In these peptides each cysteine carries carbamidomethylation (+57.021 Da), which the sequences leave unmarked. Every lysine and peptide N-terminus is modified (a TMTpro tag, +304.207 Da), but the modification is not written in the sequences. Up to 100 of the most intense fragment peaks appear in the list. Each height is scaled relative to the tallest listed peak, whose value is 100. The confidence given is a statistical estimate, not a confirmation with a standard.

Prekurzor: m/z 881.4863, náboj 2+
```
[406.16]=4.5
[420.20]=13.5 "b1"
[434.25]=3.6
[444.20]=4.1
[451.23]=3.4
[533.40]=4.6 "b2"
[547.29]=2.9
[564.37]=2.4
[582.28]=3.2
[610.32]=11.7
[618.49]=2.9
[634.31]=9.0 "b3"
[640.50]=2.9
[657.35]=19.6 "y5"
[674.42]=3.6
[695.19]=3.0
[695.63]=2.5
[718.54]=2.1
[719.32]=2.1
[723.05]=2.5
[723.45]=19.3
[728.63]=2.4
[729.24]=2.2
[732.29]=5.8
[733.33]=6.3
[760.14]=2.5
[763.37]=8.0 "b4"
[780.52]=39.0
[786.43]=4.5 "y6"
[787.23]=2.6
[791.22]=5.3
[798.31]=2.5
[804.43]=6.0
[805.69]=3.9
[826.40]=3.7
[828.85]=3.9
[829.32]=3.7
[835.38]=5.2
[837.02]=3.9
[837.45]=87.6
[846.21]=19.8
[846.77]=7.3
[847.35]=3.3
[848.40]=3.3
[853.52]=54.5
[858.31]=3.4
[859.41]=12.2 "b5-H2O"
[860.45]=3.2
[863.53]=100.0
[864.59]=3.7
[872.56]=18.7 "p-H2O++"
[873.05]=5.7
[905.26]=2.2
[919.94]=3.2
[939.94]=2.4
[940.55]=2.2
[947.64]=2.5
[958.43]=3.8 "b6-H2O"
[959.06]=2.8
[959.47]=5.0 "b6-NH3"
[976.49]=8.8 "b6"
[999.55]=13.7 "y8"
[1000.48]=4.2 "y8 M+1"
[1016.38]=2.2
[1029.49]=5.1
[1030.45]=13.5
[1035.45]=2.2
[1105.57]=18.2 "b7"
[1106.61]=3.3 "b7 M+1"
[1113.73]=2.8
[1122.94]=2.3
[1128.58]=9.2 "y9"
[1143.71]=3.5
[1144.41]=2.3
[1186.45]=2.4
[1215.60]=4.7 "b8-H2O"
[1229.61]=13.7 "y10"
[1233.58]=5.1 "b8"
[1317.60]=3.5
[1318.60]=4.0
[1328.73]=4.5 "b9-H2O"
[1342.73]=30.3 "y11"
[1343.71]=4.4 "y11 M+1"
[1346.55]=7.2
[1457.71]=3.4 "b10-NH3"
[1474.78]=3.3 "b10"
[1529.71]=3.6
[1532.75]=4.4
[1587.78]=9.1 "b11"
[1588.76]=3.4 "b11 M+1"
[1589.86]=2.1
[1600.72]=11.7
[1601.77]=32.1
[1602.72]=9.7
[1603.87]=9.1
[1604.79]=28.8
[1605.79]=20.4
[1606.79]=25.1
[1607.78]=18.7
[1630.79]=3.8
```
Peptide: DLTENVEQLQIR
Confidence: firm, 99%
Elemental formula: C69[13C]7H129N19[15N]2O26 | Calculated monoisotopic mass: 1760.9593 Da | Share of listed intensity explained: 25% | Cleavages seen: 9 of 11 | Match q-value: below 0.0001 | Precursor neutral mass: 1760.958 Da

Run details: Species of origin: Streptomyces formicae. Sample conditions: material: whole-cell biomass; medium: SFM agar; time: 5 days growth. Protease used: trypsin. Which instrument and fragmentation? Orbitrap Eclipse and CID. Low-resolution MS/MS; allow 0.5 m/z on fragment masses.